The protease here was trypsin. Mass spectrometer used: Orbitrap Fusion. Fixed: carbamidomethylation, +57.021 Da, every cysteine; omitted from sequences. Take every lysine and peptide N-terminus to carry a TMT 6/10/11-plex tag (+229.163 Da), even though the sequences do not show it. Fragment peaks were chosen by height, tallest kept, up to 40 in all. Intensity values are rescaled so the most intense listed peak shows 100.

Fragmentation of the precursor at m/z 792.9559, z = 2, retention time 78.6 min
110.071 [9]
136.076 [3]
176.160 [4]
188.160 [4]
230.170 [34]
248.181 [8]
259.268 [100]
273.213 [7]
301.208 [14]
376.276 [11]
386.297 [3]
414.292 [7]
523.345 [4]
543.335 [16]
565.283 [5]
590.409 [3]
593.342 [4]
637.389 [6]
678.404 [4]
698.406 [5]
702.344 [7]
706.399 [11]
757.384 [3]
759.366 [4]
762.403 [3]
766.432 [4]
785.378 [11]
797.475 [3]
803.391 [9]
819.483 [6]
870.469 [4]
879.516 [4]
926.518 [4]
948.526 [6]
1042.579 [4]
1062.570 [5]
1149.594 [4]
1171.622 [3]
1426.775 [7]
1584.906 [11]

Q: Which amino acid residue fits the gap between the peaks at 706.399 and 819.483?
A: Spacing 113.084 -> leucine or isoleucine (L/I), residue mass 113.084.

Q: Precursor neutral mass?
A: 1583.897 Da [(m/z − 1.00728) × 2].

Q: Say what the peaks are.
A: 376.28 is y1, 523.35 is y2, 637.39 is y3, 766.43 is y4, 879.52 is y5, 1042.58 is y6, 1171.62 is y7, 301.21 is b1, 414.29 is b2, 543.34 is b3, 706.40 is b4, 819.48 is b5, 948.53 is b6, 1062.57 is b7, 273.21 is a1, 386.30 is a2, 678.40 is a4, 1584.91 is p, 136.08 is Y immonium, 230.17 is cleaved tag

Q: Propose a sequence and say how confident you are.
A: {"AIEYLENFK": "99%"}